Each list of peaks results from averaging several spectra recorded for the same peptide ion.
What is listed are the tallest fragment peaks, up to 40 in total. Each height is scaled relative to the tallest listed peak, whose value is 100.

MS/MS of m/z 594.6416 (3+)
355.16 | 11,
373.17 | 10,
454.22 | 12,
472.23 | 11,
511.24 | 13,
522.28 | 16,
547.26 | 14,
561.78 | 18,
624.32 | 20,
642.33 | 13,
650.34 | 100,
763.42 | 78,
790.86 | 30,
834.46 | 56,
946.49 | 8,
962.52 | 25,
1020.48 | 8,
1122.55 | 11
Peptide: STTTVGLC[Carbamidomethyl]QALGAFLDK (probable)
Formula: C77H128N20O26S
Calculated mass: 1780.9029 Da
Matched intensity: 77%
Bond coverage: 7 of 16
Fragment annotation:
mz,ion
522.28,y4+
650.34,y6+
763.42,y7+
834.46,y8+
962.52,y9+
1122.55,y10+
561.78,y10++
547.26,b6+
373.17,b4-H2O+
472.23,b5-H2O+
642.33,b7-H2O+

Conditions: Sample: Zea mays. Fragmentation was carried out by CID.